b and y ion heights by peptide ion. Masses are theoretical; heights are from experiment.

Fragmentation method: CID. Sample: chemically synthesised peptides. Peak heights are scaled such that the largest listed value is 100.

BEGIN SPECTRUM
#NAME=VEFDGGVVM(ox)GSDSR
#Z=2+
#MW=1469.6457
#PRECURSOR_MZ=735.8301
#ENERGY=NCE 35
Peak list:
229.118		8 (b2);
262.151		15 (y2);
376.187		5 (b3);
377.178		8 (y3);
384.171		1 (y7^2);
464.210		5 (y4);
491.214		15 (b4);
521.231		41 (y5);
548.235		4 (b5);
605.257		10 (b6);
621.775		81 (y12^2);
668.267		74 (y6);
686.296		17 (y13^2);
704.325		40 (b7);
767.335		100 (y7);
803.393		25 (b8);
866.404		16 (y8);
923.425		22 (y9);
950.429		17 (b9);
980.447		44 (y10);
1007.450		3 (b10);
1094.482		4 (b11);
1095.474		26 (y11);
1209.509		13 (b12);
1242.542		21 (y12);
1296.541		6 (b13)
END SPECTRUM

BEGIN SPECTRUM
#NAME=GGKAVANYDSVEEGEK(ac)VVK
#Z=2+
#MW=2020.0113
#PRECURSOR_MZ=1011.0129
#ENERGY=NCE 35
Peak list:
314.182		8 (b4);
345.250		5 (y3);
413.251		32 (b5);
482.230		7 (b10^2);
484.288		30 (b6);
515.355		17 (y4);
531.764		1 (b11^2);
598.331		14 (b7);
630.820		3 (y11^2);
644.398		5 (y5);
689.318		2 (b14^2);
701.419		44 (y6);
753.839		1 (b15^2);
761.394		22 (b8);
769.373		2 (y13^2);
804.891		3 (y14^2);
830.462		49 (y7);
838.892		5 (b16^2);
876.421		60 (b9);
888.426		10 (b17^2);
889.944		2 (y16^2);
937.960		16 (b18^2);
953.991		13 (y17^2);
959.504		66 (y8);
963.453		8 (b10);
982.502		4 (y18^2);
1058.573		22 (y9);
1062.521		27 (b11);
1145.605		100 (y10);
1191.564		24 (b12);
1260.632		94 (y11);
1320.607		28 (b13);
1377.628		3 (b14);
1423.695		52 (y12);
1506.671		16 (b15);
1537.738		66 (y13);
1608.775		81 (y14);
1676.776		9 (b16);
1707.844		21 (y15);
1775.845		11 (b17);
1778.881		13 (y16);
1874.913		3 (b18)
END SPECTRUM

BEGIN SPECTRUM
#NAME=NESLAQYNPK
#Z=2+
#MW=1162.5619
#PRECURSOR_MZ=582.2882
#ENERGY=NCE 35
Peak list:
244.093		43 (b2);
331.125		9 (b3);
358.208		25 (y3);
444.209		7 (b4);
460.745		2 (y8^2);
515.246		13 (b5);
521.272		29 (y4);
525.267		4 (y9^2);
643.305		11 (b6);
649.330		32 (y5);
720.367		80 (y6);
806.368		18 (b7);
833.452		28 (y7);
920.411		100 (b8);
1017.464		1 (b9)
END SPECTRUM

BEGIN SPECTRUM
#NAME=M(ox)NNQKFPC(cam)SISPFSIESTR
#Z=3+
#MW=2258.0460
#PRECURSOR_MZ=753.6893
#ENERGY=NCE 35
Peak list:
246.624		1 (y4^2);
262.086		2 (b2);
276.167		2 (y2);
363.199		5 (y3);
376.129		2 (b3);
390.179		2 (b6^2);
420.217		2 (y7^2);
438.705		2 (b7^2);
468.743		32 (y8^2);
492.241		10 (y4);
504.187		9 (b4);
512.259		23 (y9^2);
518.721		6 (b8^2);
562.237		14 (b9^2);
568.801		3 (y10^2);
605.325		21 (y5);
612.317		4 (y11^2);
618.779		17 (b10^2);
632.282		7 (b5);
662.295		53 (b11^2);
692.357		25 (y6);
710.821		9 (b12^2);
740.859		39 (y13^2);
779.350		28 (b6);
784.355		4 (b13^2);
814.393		6 (y14^2);
827.871		3 (b14^2);
839.426		12 (y7);
876.403		15 (b7);
878.440		7 (y15^2);
884.413		4 (b15^2);
936.479		100 (y8);
942.470		7 (y16^2);
948.935		13 (b16^2);
992.451		5 (b17^2);
999.491		9 (y17^2);
1023.511		72 (y9);
1036.434		3 (b8);
1042.974		2 (b18^2);
1056.513		4 (y18^2);
1123.466		3 (b9);
1136.595		5 (y10);
1223.627		6 (y11);
1236.550		7 (b10);
1323.582		10 (b11)
END SPECTRUM

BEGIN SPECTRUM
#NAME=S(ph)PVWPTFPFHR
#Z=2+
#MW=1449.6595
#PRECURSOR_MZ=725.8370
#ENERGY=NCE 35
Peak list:
265.058		1 (b2);
312.178		1 (y2);
364.127		21 (b3);
451.238		13 (y7^2);
459.246		1 (y3);
544.277		98 (y8^2);
550.206		18 (b4);
556.299		29 (y4);
593.811		40 (y9^2);
642.338		58 (y10^2);
703.367		7 (y5);
804.415		3 (y6);
895.375		2 (b7);
901.468		100 (y7);
1087.547		53 (y8);
1139.496		2 (b9)
END SPECTRUM

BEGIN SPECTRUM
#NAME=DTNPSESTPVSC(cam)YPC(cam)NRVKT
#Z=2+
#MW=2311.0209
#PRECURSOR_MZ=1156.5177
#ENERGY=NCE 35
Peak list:
428.178		1 (b4);
503.330		2 (y4);
617.373		4 (y5);
644.252		4 (b6);
731.284		3 (b7);
740.855		6 (y12^2);
777.404		4 (y6);
791.379		2 (y13^2);
832.332		8 (b8);
834.895		8 (y14^2);
874.456		50 (y7);
899.417		4 (y15^2);
942.933		2 (y16^2);
983.407		2 (b17^2);
991.459		58 (y17^2);
1028.453		4 (b10);
1032.941		4 (b18^2);
1037.520		26 (y8);
1048.480		13 (y18^2);
1096.989		6 (b19^2);
1099.004		100 (y19^2);
1115.485		2 (b11);
1197.550		9 (y9);
1275.516		2 (b12);
1284.582		30 (y10);
1383.651		3 (y11);
1438.579		6 (b13);
1480.703		66 (y12);
1581.751		11 (y13);
1668.783		14 (y14);
1797.826		2 (y15);
1884.858		1 (y16);
1965.807		2 (b17);
1981.911		2 (y17)
END SPECTRUM

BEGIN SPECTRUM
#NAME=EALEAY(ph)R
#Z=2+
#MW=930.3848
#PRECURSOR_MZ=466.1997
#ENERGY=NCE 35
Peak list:
175.119		3 (y1);
201.087		7 (b2);
309.618		3 (y4^2);
314.171		11 (b3);
366.160		38 (y5^2);
401.678		1 (y6^2);
418.149		38 (y2);
443.214		6 (b4);
489.186		100 (y3);
514.251		2 (b5);
618.228		53 (y4);
731.312		13 (y5)
END SPECTRUM

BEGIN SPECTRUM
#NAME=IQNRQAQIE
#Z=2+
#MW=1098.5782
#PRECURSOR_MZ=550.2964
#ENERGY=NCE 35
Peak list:
242.150		7 (b2);
261.145		30 (y2);
356.193		3 (b3);
389.203		7 (y3);
420.228		66 (b7^2);
460.240		27 (y4);
476.770		91 (b8^2);
493.754		7 (y8^2);
512.294		8 (b4);
588.299		7 (y5);
640.353		8 (b5);
711.390		24 (b6);
744.400		3 (y6);
839.448		100 (b7);
858.443		21 (y7);
952.532		8 (b8)
END SPECTRUM

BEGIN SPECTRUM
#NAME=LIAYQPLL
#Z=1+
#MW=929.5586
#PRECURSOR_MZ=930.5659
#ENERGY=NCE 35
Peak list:
298.213		8 (b3);
342.239		23 (y3);
461.276		12 (b4);
470.297		13 (y4);
589.334		100 (b5);
633.361		8 (y5);
686.387		12 (b6);
704.398		8 (y6);
799.471		53 (b7);
817.482		3 (y7)
END SPECTRUM

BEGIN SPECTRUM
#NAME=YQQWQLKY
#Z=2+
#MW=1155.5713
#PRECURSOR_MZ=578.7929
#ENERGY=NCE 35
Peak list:
182.081		16 (y1);
276.163		3 (y4^2);
292.129		54 (b2);
310.176		39 (y2);
369.203		17 (y5^2);
420.188		20 (b3);
423.260		28 (y3);
433.232		6 (y6^2);
488.256		67 (b7^2);
497.261		22 (y7^2);
551.319		35 (y4);
606.267		16 (b4);
734.326		21 (b5);
737.398		41 (y5);
847.410		92 (b6);
865.457		100 (y6);
975.505		23 (b7);
993.515		4 (y7)
END SPECTRUM

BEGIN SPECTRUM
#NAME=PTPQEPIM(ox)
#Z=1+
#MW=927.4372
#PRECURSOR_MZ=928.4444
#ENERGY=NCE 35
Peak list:
279.137		2 (y2);
376.190		22 (y3);
424.219		1 (b4);
505.233		6 (y4);
553.262		26 (b5);
650.314		2 (b6);
730.344		100 (y6);
763.398		19 (b7);
831.392		3 (y7)
END SPECTRUM

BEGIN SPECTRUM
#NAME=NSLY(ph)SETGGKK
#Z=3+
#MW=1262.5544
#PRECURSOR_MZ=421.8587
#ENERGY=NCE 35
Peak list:
147.113		2 (y1);
202.082		11 (b2);
245.653		13 (y5^2);
315.166		6 (b3);
332.229		1 (y3);
353.690		3 (y7^2);
389.251		7 (y4);
475.205		53 (y8^2);
490.298		3 (y5);
531.747		100 (y9^2);
558.196		7 (b4);
559.232		4 (b10^2);
575.263		36 (y10^2);
774.271		1 (b6)
END SPECTRUM